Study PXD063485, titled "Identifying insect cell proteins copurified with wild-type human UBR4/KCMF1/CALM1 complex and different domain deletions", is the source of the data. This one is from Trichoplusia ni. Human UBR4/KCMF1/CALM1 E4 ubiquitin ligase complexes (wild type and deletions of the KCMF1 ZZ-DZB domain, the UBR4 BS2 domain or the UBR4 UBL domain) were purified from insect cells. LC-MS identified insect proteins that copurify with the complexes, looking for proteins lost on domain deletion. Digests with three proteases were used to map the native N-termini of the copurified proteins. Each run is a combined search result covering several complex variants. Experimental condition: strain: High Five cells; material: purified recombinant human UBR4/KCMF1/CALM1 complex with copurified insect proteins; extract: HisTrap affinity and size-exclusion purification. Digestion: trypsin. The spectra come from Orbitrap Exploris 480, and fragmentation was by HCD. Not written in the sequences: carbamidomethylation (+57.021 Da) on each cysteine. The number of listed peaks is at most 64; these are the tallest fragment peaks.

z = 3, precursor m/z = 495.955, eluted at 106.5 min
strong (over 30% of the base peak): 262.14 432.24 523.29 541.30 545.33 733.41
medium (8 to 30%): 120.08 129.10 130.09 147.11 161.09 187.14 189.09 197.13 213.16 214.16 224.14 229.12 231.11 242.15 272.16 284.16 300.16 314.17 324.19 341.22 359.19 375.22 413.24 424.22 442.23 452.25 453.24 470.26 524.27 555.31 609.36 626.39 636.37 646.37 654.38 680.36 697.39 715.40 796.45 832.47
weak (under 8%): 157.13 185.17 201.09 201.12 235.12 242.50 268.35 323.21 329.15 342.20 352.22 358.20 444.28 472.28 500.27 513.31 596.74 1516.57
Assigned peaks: {"147.11": "y1", "262.14": "y2", "375.22": "y3", "432.24": "y4", "545.33": "y5", "646.37": "y6", "733.41": "y7", "832.47": "y8", "242.15": "b2", "341.22": "b3", "470.26": "b4", "541.30": "b5", "654.38": "b6", "129.10": "y1-H2O", "130.09": "y1-NH3", "358.20": "y3-NH3", "715.40": "y7-H2O", "224.14": "b2-H2O", "323.21": "b3-H2O", "324.19": "b3-NH3", "452.25": "b4-H2O", "453.24": "b4-NH3", "523.29": "b5-H2O", "524.27": "b5-NH3", "636.37": "b6-H2O", "214.16": "a2", "513.31": "a5", "626.39": "a6", "161.09": "internal ST-CO", "185.17": "internal LV-CO", "189.09": "internal ST", "201.09": "internal EA", "201.12": "internal VE-CO", "213.16": "internal LV", "229.12": "internal VE", "272.16": "internal TIG", "300.16": "internal VEA", "314.17": "internal EAI", "342.20": "internal LVE", "359.19": "internal STIG", "413.24": "internal LVEA"}
Best hit: QLVEAIVSTIGLDK - very strong, 99%
PTMs: none; Cleavages seen: 12 of 13; Precursor neutral mass: 1484.843 Da